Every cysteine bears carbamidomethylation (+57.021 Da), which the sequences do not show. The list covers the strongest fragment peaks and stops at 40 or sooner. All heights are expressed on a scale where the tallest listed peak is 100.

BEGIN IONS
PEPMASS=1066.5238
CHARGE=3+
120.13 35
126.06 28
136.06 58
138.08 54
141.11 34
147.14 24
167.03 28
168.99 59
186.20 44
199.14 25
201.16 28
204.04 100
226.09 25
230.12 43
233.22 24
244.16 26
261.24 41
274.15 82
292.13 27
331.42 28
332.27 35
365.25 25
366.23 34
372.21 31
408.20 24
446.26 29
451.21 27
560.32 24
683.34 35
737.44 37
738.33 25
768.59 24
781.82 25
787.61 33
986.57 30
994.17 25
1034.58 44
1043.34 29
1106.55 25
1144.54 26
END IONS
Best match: no peptide assigned

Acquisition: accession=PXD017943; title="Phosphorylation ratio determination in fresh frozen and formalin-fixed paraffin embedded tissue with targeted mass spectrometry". Sampled organism(s): Homo sapiens. The sample: material: fresh frozen brain tissue; clinical group: normal brain. Instrument of acquisition: Orbitrap Fusion Lumos. Fragment masses are of low resolution, good to about 0.5 m/z.